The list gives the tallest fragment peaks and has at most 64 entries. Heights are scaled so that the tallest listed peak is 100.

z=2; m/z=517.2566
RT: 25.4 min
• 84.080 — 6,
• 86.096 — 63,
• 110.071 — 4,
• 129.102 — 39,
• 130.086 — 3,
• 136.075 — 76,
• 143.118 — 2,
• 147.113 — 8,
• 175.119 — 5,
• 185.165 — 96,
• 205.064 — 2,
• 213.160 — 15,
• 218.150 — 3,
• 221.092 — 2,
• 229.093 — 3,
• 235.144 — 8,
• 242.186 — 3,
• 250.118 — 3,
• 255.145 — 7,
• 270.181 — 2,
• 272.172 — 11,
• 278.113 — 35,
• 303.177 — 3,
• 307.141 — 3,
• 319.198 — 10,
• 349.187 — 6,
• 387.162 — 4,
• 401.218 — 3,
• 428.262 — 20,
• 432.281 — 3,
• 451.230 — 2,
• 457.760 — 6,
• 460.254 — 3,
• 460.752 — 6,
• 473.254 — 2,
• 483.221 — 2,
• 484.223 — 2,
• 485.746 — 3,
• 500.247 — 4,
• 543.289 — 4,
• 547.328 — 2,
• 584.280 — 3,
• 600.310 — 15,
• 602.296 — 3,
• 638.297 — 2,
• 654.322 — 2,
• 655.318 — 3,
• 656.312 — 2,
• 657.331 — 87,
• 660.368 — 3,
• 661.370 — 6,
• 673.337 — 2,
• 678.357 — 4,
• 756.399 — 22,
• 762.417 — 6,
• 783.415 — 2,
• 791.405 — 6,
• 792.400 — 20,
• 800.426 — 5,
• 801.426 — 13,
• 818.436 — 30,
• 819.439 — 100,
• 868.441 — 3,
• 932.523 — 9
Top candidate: GGYVGGDGVPR, very strong
Modified residues: none
Theoretical neutral mass: 1032.4989 Da
Bond coverage: 7 of 10
Protein match: 1,4-dihydroxy-2-naphthoyl-CoA synthase (menB, A0A2A6EHD2)
Location: 85-95
Taxon: Prevotella intermedia
Neutral mass: 1032.499 Da
Residues the ladder does not order: G1-Y3, G8-V9
Peak labels: 136.075 = imm Y | 175.119 = y(1) | 250.118 = a(3) | 255.145 = y(2)-NH3 | 272.172 = y(2) | 278.113 = b(3) | 428.262 = y(4) | 451.230 = y(9)-H2O²⁺ | 543.289 = y(5) | 600.310 = y(6) | 657.331 = y(7) | 756.399 = y(8)
Likely interfering peptide: VIGTNNLTAK, 2+, precursor 515.80. Ions: 147.113 = y(1) | 213.160 = b(2) | 218.150 = y(2) | 270.181 = b(3) | 319.198 = y(3) | 432.281 = y(4) | 660.368 = y(6) | 818.436 = y(8)

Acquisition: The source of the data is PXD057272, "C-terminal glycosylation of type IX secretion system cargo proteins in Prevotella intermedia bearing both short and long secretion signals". Sample source (organism): Prevotella intermedia ATCC 25611 = DSM 20706. The sample: strain: ATCC 25611; medium: brain-heart infusion and tryptic soy broth with hemin, vitamin K and cysteine; time: 24 h growth. The digestion used trypsin. The peptides were measured on Orbitrap Fusion Lumos.